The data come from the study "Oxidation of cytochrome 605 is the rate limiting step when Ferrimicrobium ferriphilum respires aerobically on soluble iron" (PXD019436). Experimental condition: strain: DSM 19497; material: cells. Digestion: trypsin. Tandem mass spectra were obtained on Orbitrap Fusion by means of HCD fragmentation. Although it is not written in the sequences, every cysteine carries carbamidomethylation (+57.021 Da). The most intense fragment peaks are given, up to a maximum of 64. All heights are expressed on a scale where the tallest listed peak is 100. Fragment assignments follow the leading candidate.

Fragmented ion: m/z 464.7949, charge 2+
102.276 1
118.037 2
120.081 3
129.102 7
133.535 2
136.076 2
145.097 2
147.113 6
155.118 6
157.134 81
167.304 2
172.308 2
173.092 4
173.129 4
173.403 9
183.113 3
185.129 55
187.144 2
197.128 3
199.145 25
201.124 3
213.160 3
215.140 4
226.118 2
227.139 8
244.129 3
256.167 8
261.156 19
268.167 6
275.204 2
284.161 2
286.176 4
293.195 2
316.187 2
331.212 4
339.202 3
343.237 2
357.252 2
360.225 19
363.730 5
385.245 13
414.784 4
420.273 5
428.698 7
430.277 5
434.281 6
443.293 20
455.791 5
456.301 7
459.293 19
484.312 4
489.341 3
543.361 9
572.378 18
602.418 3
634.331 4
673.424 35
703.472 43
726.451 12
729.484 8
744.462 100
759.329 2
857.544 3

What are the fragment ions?
147.113 y1 +K
261.156 y2 +N
360.225 y3 +V
459.293 y4 +V
572.378 y5 +L
673.424 y6 +T
744.462 y7 +A
857.544 y8 +L
185.129 b2 +AL
256.167 b3 +A
129.102 y1-H2O
244.129 y2-NH3
726.451 y7-H2O
363.730 y7-H2O²⁺
420.273 y8-H2O²⁺
339.202 b4-H2O
157.134 a2
455.791 p-H2O²⁺
145.097 internal-AT-CO
173.092 internal-AT
187.144 internal-TL-CO
197.128 internal-TL-H2O
199.145 internal-VV
213.160 internal-LV
215.140 internal-TL
268.167 internal-LAT-H2O
286.176 internal-LAT
385.245 internal-ATLV

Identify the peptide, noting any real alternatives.
* ALATLVVNK - high

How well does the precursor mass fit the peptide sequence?
The m/z calculates to 464.7949, so the error is -0.1 ppm.